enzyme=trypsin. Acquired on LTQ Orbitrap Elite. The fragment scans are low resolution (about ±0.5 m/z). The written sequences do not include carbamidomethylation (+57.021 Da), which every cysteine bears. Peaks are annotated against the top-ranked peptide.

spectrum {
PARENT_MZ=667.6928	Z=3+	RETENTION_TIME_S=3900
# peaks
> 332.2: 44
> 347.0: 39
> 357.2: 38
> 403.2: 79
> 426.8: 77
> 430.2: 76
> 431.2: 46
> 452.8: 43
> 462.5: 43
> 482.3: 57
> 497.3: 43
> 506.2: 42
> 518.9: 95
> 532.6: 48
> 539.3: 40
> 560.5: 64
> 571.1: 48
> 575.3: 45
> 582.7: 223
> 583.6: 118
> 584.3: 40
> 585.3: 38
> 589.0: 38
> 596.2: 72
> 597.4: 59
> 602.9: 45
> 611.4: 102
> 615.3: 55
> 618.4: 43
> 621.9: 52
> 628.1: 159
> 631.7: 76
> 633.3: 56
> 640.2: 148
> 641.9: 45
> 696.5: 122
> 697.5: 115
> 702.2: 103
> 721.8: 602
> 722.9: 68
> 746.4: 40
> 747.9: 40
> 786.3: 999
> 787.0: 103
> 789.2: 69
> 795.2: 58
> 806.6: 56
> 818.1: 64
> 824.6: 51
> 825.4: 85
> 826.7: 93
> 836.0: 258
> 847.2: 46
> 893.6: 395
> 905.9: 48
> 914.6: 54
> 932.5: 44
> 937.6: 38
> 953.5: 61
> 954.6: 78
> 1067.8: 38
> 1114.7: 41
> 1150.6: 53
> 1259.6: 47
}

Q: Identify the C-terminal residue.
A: Arginine [R].

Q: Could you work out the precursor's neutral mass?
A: The expression (m/z − 1.00728) × 3 evaluates to 2000.057 Da.

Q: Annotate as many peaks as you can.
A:
y6 696.5
y9^2+ 518.9
y11^2+ 640.2
y12^2+ 721.8
y13^2+ 786.3
b12^2+ 702.2
y14-H2O^2+ 826.7

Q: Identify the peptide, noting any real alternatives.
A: DTDVEYLEIARPPLTLR (confidence 0.99)

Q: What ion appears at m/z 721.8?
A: m/z 721.8 corresponds to y12^2+, i.e. the last 12 residues (YLEIARPPLTLR), charge 2+.